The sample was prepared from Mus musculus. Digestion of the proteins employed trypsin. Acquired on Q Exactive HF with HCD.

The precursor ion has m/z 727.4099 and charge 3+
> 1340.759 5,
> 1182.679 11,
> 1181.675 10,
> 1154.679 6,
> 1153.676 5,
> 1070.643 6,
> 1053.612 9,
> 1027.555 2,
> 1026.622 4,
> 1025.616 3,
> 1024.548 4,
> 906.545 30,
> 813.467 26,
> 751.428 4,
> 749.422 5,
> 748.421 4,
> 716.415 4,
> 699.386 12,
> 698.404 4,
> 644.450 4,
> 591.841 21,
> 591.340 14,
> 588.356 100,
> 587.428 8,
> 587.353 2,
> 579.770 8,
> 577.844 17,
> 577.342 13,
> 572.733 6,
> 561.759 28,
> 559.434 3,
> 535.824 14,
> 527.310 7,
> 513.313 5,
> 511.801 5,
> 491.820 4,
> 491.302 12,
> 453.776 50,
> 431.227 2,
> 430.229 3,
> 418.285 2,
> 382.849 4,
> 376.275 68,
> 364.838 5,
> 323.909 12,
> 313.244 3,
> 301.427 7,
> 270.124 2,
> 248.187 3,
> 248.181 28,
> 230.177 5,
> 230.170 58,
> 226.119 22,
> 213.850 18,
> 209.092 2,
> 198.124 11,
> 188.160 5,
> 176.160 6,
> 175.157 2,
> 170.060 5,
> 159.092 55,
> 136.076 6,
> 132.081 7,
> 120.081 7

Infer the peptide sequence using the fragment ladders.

The 3+ precursor ion, m/z 727.4099, has neutral mass 2179.208 Da.

For the y series, read from the C-terminus and start from water plus a proton (19.018):
y1 376.275: +357.257 = K(+229.16)
y2 491.302: +115.027 = D
y3 588.356: +97.054 = P
y4 716.415: +128.059 = Q
y5 813.467: +97.052 = P
Mass difference, last y ion to MH+: 1366.75 = a gap that this step does not resolve

The b series is read from the N-terminus and starts from a proton (1.007):
b1 587.428: +586.421 = K(+229.16) with the terminal +229.16
b2 644.450: +57.022 = G
b4 906.545: +262.095 = a gap consistent with D + F, or M + M
b5 1053.612: +147.067 = F
b6 1181.675: +128.063 = Q

Between the cleavages of b 1181.675 and y 813.467, by the precursor mass: 186.08 = W

Partial sequence: [+229.1629]-K[+229.1629]G<gap 262.095>FQWPQPDK[+229.1629].

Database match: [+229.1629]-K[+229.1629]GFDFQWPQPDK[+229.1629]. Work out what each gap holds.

262.095 Da is FD, whose residues add up to 262.095.
Its calculated mass is 2179.203 Da, and the precursor gives 2179.208.

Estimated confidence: 99%
Marked peaks: 120.081 -> imm. F, 159.092 -> imm. W, 198.124 -> internal-PQ-CO, 226.119 -> internal-PQ, 230.170 -> whole tag, 376.275 -> y1, 453.776 -> b4²⁺, 491.302 -> y2, 527.310 -> b5²⁺, 559.434 -> a1, 587.428 -> b1, 588.356 -> y3, 591.340 -> b6²⁺, 644.450 -> b2, 698.404 -> y4-H2O, 699.386 -> y4-NH3, 716.415 -> y4, 813.467 -> y5, 906.545 -> b4, 1025.616 -> a5, 1026.622 -> a5 M+1, 1053.612 -> b5, 1153.676 -> a6, 1154.679 -> a6 M+1, 1181.675 -> b6, 1182.679 -> b6 M+1